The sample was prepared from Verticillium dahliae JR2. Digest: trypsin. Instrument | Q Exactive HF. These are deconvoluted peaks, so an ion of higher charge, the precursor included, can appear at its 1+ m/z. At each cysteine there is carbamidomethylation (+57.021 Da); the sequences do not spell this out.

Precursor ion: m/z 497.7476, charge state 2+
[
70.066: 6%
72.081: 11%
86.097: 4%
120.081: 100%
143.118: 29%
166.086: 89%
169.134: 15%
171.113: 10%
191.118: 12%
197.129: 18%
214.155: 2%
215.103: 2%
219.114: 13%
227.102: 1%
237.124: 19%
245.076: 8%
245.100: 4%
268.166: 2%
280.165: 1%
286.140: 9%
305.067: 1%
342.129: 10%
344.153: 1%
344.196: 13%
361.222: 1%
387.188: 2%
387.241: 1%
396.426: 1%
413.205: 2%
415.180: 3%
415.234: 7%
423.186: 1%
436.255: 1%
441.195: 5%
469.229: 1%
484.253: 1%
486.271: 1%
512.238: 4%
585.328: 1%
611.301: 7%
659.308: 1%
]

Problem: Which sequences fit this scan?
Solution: AVDEPVFAF
Confidence in the match: near certain
Not ruled out: -

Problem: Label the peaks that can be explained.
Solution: [(70.066, "imm. P"), (72.081, "imm. V"), (120.081, "imm. F"), (143.118, "a2"), (166.086, "y1"), (169.134, "internal PV-CO"), (171.113, "b2"), (197.129, "internal PV"), (215.103, "internal VD"), (219.114, "y2-H2O"), (227.102, "internal EP"), (237.124, "y2"), (245.076, "internal DE"), (286.140, "b3"), (342.129, "internal DEP"), (344.196, "internal PVF"), (387.188, "a4"), (415.180, "b4"), (415.234, "internal PVFA"), (441.195, "internal VDEP"), (512.238, "b5"), (611.301, "b6")]